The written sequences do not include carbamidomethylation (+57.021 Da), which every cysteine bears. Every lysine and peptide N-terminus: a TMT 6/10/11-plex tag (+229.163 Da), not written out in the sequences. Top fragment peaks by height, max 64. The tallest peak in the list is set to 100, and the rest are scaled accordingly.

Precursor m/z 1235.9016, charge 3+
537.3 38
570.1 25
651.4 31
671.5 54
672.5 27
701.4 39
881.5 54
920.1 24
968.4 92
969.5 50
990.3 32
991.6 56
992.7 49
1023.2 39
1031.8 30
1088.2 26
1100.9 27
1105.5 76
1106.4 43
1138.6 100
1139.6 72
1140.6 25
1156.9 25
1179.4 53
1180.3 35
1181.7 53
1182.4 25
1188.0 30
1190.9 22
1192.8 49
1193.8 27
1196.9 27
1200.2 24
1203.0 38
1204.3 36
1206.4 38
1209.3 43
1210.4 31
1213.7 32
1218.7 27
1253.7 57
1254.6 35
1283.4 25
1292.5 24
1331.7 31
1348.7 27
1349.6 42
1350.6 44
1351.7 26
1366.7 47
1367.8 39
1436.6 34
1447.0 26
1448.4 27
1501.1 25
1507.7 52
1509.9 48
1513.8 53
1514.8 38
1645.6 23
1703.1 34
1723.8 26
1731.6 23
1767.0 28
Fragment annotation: {"537.3": "y5", "651.4": "y6 +N", "881.5": "y8 +TE", "968.4": "y9 +S", "1138.6": "y11 +GL", "570.1": "y11++", "1253.7": "y12 +D", "1366.7": "y13 +L", "1513.8": "y14 +F", "1179.4": "y23++", "701.4": "b5", "1105.5": "b8 +CED", "1349.6": "b10 +ED", "1436.6": "b11 +S", "1507.7": "b12 +A", "1723.8": "b14 +SE", "1348.7": "y13-H2O", "1088.2": "b19-H2O++", "969.5": "y9 iso1", "1106.4": "b8 iso1", "1139.6": "y11 iso1", "1254.6": "y12 iso1", "1350.6": "b10 iso1", "1367.8": "y13 iso1", "1514.8": "y14 iso1"}
Shortlist: {"LSEAACEDEDSASEGLGELFLDGLSTENPHGAR": 0.90}
Modified residues: only the fixed ones
Mass error: -3.3 ppm
Explained intensity: 49%
Source protein: Tetratricopeptide repeat protein 4 (TTC4, O95801)
Residues: 233-265
Measured neutral mass: 3704.683 Da

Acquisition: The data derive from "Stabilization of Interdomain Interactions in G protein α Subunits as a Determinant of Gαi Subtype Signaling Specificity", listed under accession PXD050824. The sample analysed here came from Homo sapiens. The enzyme used for digestion was trypsin. The mass spectrometer used was Orbitrap Fusion, with CID as the fragmentation method. Fragment tolerance: 0.5 m/z.